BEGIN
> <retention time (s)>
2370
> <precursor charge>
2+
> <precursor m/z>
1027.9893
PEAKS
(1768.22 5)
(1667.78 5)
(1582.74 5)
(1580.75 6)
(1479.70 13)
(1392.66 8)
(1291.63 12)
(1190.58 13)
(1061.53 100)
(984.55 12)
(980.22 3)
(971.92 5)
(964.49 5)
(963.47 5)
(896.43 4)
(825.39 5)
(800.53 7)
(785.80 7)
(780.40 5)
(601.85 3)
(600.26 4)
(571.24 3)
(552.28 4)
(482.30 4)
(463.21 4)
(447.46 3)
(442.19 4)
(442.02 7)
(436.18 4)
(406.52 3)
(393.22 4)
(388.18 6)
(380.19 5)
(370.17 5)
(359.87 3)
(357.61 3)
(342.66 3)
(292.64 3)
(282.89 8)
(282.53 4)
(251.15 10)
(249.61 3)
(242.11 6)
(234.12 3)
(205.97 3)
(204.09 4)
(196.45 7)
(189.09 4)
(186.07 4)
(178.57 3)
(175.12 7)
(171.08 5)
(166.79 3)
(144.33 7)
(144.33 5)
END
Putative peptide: STAQSTSTTEPPSSQATAFR
Chance of being right: 99%
Runners-up: none
Modifications: none | Chemical formula: C84H135N25O35 | Share of listed intensity explained: 54% | Backbone bonds with an ion: 12 of 19 | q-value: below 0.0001 | From protein: Polymerase (DNA-directed), delta interacting protein 3 (poldip3, A0A671UKT3) | Position in protein: 438-457 | Neutral mass: 2053.964 Da | Order taken from the database: S1-T2, A3-Q4, P12-S13, S14-T17, A18-F19
Ion assignments: [(1061.53, "y(10)"), (1190.58, "y(11)"), (1479.70, "y(14)"), (1291.63, "y(12)"), (1392.66, "y(13)"), (175.12, "y(1)"), (388.18, "b(4)"), (242.11, "b(3)-H2O"), (1580.75, "y(15)"), (964.49, "y(9)"), (370.17, "b(4)-H2O"), (1667.78, "y(16)"), (825.39, "y(16)-H2O^2+"), (171.08, "b(2)-H2O"), (780.40, "y(7)"), (393.22, "y(3)"), (189.09, "b(2)")]

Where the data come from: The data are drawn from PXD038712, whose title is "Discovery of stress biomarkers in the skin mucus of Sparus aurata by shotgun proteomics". The origin of the sample is Sparus aurata. Sample conditions: material: skin mucus; treatment: hypoxia. Protease used: trypsin. Which instrument? Q Exactive.